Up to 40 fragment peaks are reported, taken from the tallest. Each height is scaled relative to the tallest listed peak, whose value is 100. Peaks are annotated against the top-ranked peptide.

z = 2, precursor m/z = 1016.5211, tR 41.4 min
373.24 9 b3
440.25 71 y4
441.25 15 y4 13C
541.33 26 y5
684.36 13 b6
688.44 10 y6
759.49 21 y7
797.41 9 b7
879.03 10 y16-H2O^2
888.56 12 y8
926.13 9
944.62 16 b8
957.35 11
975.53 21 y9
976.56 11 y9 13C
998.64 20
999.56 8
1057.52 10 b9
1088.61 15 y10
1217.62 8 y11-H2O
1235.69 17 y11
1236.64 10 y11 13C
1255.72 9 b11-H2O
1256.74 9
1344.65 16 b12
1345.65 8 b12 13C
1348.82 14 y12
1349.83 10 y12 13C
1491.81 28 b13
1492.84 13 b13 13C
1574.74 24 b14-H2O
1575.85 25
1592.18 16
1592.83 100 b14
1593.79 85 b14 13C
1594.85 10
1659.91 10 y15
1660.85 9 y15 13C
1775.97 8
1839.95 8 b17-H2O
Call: (+57.02)-TVDPDVLFLSEAFTPPAR - more likely than not

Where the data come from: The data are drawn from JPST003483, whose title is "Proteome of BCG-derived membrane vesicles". This one is from Mycobacterium tuberculosis variant bovis BCG. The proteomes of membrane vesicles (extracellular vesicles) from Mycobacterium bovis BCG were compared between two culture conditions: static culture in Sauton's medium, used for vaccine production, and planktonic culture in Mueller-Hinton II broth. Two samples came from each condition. Experimental condition: strain: BCG; material: membrane vesicles; extract: SDS-PAGE in-gel tryptic digest. The proteins were cleaved with trypsin. For these measurements the instrument was LTQ Orbitrap Velos Pro. Fragment masses are of low resolution, good to about 0.5 m/z.